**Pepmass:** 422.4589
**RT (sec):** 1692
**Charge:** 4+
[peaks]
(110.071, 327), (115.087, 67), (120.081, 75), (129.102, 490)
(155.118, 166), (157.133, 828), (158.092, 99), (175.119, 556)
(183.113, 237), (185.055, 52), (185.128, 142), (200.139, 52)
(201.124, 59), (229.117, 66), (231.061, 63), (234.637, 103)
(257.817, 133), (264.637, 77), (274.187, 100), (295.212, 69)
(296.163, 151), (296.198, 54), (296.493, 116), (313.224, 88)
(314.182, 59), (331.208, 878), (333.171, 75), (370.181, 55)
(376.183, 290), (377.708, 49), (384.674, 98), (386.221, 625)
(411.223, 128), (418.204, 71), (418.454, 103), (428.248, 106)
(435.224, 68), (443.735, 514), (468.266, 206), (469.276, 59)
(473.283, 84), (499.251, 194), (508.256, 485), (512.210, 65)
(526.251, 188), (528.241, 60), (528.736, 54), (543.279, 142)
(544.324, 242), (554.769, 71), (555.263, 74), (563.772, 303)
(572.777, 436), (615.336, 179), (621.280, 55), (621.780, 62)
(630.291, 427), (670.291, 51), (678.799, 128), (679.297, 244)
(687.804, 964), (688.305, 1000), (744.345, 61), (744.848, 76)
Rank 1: KAIDDEEDRFHGVR 99%
PTMs: none
Chemical formula: C71H111N23O25
Bond coverage: 12 of 13
Neutral mass: 1685.806 Da
Annotated peaks:
m/z 110.071: imm H
m/z 120.081: imm F
m/z 157.133: internal AI-CO
m/z 158.092: y1-NH3
m/z 175.119: y1
m/z 183.113: b2-NH3
m/z 185.128: internal AI
m/z 200.139: b2
m/z 201.124: internal ID-CO
m/z 229.117: internal ID
m/z 231.061: internal DD
m/z 234.637: y4++
m/z 257.817: y6+++
m/z 274.187: y2
m/z 295.212: b3-H2O
m/z 296.198: b3-NH3
m/z 313.224: b3
m/z 314.182: y3-NH3
m/z 331.208: y3
m/z 377.708: y6-NH3++
m/z 386.221: y6++
m/z 411.223: b4-NH3
m/z 418.204: precursor-NH3++++
m/z 418.454: precursor-NH3++++ isotope
m/z 428.248: b4
m/z 435.224: y7-NH3++
m/z 443.735: y7++
m/z 468.266: y4
m/z 499.251: y8-H2O++
m/z 508.256: y8++
m/z 526.251: b5-NH3
m/z 543.279: b5
m/z 563.772: y9-H2O++
m/z 572.777: y9++
m/z 615.336: y5
m/z 621.280: y10-H2O++
m/z 621.780: y10-NH3++
m/z 630.291: y10++
m/z 678.799: y11-H2O++
m/z 679.297: y11-NH3++
m/z 687.804: y11++
m/z 688.305: y11++ isotope
m/z 744.345: y12++
m/z 744.848: y12++ isotope

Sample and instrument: The analysed material came from Homo sapiens. Peptides were fragmented with HCD.